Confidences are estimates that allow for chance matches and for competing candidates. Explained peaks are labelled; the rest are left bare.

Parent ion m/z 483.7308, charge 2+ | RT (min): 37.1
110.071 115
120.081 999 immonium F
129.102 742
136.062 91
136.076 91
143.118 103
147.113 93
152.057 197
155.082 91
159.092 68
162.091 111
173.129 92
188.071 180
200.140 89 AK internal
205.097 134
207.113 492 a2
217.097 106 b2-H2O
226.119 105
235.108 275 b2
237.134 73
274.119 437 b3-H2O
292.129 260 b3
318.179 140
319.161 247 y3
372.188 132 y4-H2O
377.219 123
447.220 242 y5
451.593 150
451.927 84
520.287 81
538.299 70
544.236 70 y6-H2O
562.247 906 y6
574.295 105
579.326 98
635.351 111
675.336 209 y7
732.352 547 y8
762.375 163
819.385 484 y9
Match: FSGLDGAKGD
Reliability: 99%
Not ruled out: n/a
Backbone bonds with an ion: 6 of 9 | Species: Homo sapiens | Measured neutral mass: 965.447 Da

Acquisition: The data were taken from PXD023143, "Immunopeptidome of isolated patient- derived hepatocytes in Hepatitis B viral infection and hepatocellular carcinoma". The sample under study is from Homo sapiens. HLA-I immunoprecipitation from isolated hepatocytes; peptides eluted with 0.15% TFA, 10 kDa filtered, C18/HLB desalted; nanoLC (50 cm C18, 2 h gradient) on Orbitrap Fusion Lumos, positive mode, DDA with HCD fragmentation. Protease treatment was omitted before the peptides were measured. The peptide ions were fragmented by HCD; the mass spectrometer was Orbitrap Fusion Lumos.